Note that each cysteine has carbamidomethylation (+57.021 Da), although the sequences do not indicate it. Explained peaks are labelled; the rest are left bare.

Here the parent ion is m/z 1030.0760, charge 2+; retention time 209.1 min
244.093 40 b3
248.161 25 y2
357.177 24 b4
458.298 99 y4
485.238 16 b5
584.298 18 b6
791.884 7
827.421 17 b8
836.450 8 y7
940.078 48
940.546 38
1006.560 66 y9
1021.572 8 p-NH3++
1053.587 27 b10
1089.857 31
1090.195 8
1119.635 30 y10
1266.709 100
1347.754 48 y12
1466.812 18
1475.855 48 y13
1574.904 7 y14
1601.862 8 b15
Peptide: DAGLQVKDIIGLTYNPLTK
Posterior probability: 0.99
Chemical formula: C93H155N23O29; Matched intensity: 66%; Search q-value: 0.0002; Protein match: Ubiquinone biosynthesis O-methyltransferase (ubiG, Q88M10); Taxon: Pseudomonas putida; Order taken from the database: D1-G3, G11-L12, T13-N15, P16-L17, T18-K19

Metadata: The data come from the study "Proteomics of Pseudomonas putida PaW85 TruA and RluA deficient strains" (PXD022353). The specimen is from Pseudomonas putida KT2440. Recorded for this sample: strain: PaW85 (KT2440 isogenic); material: whole cells; genotype: rluA deletion; medium: M9 glucose + casamino acids; time: mid-log phase. The digesting enzyme was trypsin. MS used: LTQ Orbitrap XL.